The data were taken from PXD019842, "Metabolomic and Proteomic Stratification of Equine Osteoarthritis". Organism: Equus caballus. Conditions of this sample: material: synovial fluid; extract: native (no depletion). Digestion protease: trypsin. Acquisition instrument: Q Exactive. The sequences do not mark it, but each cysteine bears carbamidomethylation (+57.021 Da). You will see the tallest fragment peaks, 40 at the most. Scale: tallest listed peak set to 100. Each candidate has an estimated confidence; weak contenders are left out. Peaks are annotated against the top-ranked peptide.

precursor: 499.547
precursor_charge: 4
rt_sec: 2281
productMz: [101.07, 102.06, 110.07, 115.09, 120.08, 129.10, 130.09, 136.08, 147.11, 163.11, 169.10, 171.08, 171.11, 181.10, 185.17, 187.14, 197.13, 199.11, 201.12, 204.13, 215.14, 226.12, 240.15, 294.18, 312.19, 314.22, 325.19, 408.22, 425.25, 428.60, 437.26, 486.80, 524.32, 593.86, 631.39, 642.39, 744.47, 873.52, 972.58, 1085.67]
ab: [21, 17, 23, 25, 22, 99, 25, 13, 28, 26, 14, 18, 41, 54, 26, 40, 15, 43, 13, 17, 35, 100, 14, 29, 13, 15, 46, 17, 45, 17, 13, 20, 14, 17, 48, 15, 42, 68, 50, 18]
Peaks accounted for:
- y1 +K, 147.11
- y2 +G, 204.13
- y6, 631.39
- y7 +I, 744.47
- y8 +E, 873.52
- y8(2+), 437.26
- y9 +V, 972.58
- y9(2+), 486.80
- y10 +L, 1085.67
- y11(2+) +T, 593.86
- y12(2+) +P, 642.39
- y12(3+), 428.60
- b4, 425.25
- b5 +V, 524.32
- y1-H2O, 129.10
- y1-NH3, 130.09
- y4-NH3(2+), 201.12
- b4-NH3, 408.22
- int PTL-H2O, 294.18
- int PTL, 312.19
- int PQV, 325.19
- Imm-Q, 101.07
- Imm-E, 102.06
ID: KAPQVSTPTLVEIGRTLGK, secure
Modifications: none | Elemental formula: C88H155N25O27 | Calculated mass: 1994.1524 Da | Explained intensity: 57% | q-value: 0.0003 | Protein's organism: Equus caballus | Measured neutral mass: 1994.159 Da | Order taken from the database: K1-Q4, S6-T7, G14-L17